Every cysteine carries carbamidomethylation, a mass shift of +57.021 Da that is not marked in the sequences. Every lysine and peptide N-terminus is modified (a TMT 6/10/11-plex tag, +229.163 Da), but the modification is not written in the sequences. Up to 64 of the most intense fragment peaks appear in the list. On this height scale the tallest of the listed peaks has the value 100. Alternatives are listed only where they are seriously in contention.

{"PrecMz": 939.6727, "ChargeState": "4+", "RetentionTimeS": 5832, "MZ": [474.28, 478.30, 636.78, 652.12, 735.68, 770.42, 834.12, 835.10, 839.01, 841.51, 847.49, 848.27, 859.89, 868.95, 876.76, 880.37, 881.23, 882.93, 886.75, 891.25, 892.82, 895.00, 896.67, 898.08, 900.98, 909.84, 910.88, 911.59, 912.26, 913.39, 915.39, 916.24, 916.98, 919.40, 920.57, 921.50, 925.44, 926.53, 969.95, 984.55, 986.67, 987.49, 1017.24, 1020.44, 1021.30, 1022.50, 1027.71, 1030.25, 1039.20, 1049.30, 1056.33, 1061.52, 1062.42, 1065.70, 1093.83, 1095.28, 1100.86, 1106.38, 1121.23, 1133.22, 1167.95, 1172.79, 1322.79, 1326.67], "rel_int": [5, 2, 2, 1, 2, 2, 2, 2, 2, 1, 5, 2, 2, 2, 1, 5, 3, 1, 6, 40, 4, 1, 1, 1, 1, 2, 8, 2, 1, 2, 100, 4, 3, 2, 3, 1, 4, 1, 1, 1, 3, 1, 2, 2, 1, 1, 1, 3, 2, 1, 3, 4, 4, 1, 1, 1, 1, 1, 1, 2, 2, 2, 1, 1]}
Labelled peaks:
ion	m/z
y4	478.30
y9	1061.52
y20 3+	925.44
b2	474.28
y10-H3PO4	1020.44
b19-H3PO4 3+	909.84
p-H3PO4 4+	915.39
y10-H3PO4 13C	1021.30
First choice: EDAPPEDKESES[Phospho]EAKLDGETAS[Phospho]DSESR
Confidence in the match: 20%
Next best: EDAPPEDKES[Phospho]ESEAKLDGETAS[Phospho]DSESR (confidence 20%); EDAPPEDKESES[Phospho]EAKLDGET[Phospho]ASDSESR (confidence 10%); EDAPPEDKES[Phospho]ESEAKLDGET[Phospho]ASDSESR (confidence 10%)

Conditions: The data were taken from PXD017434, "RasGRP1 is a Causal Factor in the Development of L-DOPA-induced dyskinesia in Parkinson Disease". Taxonomy: Mus musculus. Conditions of this sample: material: striatum; treatment: L-DOPA; extract: phosphopeptide enrichment (Fe-NTA). Digest: trypsin. Spectra from Orbitrap Fusion, fragmentation method CID. Expect fragment mass errors of up to 0.5 m/z.